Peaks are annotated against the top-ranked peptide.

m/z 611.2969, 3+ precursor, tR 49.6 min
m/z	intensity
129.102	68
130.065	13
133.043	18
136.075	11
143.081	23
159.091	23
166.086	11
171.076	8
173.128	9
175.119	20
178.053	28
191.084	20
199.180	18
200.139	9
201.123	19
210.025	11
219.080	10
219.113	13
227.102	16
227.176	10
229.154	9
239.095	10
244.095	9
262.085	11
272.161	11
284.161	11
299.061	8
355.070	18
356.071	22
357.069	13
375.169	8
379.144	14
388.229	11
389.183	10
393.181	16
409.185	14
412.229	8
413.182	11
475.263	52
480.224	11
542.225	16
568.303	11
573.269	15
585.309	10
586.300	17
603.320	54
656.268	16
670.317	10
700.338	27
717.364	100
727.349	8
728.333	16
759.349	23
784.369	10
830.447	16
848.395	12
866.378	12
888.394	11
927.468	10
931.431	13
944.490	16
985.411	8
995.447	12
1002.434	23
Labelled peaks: 159.09 [imm. W]; 175.12 [y1]; 191.08 [a2]; 219.08 [b2]; 227.10 [int PE]; 244.10 [int EN]; 388.23 [y3]; 413.18 [int PEW]; 475.26 [y4]; 542.23 [int PEWE]; 573.27 [b5]; 585.31 [y5-H2O]; 586.30 [y5-NH3]; 603.32 [y5]; 656.27 [int PEWEN]; 700.34 [y6-NH3]; 717.36 [y6]; 759.35 [b6]; 830.45 [y7]; 888.39 [b7]; 927.47 [y8-NH3]; 944.49 [y8]; 985.41 [b8-NH3]; 1002.43 [b8]
Likeliest peptide: SMKPEWENLNQSNVR (99%)
Molecular formula: C77H122N24O26S | Calculated monoisotopic mass: 1830.8683 Da | Backbone bonds with an ion: 10 of 14 | Protein match: Solute carrier family 12 member 5 (SLC12A5, Q9H2X9) | Organism: Homo sapiens | Cleavage: one end was not made by the enzyme

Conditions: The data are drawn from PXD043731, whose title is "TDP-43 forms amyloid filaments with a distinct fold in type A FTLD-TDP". This one is from Homo sapiens. Proteins were subjected to digestion with chymotrypsin. MS instrument: Orbitrap Eclipse | fragmentation: HCD.